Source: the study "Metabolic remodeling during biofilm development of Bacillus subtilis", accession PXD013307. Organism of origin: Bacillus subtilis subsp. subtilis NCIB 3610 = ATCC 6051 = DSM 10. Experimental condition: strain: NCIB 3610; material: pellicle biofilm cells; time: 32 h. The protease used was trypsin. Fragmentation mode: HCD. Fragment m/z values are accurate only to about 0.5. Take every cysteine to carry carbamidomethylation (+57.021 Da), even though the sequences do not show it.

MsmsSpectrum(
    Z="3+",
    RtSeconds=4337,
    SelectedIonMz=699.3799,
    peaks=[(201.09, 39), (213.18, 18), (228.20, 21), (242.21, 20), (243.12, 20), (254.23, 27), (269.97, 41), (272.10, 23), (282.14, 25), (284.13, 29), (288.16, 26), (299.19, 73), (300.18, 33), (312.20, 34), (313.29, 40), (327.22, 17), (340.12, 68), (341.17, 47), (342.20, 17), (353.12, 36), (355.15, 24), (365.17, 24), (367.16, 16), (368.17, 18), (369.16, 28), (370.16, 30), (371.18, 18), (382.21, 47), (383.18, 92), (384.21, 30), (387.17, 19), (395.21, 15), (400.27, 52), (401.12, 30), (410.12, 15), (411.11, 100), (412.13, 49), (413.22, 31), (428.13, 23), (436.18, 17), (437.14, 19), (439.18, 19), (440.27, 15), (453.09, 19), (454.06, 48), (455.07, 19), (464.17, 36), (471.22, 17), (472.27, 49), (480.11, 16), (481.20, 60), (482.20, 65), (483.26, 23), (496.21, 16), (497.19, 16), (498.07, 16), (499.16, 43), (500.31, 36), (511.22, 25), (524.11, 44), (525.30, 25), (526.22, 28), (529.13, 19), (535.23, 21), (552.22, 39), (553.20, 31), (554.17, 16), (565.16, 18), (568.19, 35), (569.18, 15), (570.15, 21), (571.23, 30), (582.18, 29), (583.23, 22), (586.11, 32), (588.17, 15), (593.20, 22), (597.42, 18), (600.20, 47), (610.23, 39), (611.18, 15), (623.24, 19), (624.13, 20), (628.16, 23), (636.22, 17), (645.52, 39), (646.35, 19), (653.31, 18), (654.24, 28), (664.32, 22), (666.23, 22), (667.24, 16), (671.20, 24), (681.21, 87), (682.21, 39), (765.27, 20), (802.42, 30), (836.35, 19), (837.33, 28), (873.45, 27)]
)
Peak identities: 666.23 (y5); 765.27 (y6 +V); 836.35 (y7 +A); 645.52 (y11^2+); 681.21 (y12^2+ +A); 340.12 (b3 +[Gln->pyro-Glu]-QNN); 411.11 (b4 +A); 524.11 (b5 +L); 623.24 (b6 +V)
Proposed peptide: [Gln->pyro-Glu]-QNNALVIAPNELAVYLGWK
Posterior probability: 90%
Modifications: cyclisation to pyroglutamate on the N-terminus
Calculated monoisotopic mass: 2095.1102 Da
Intensity explained: 14%
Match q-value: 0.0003
Organism: Bacillus subtilis
Precursor neutral mass: 2095.118 Da
Stretches of unproven order: Q1-N3, P9-L12, Y15-K19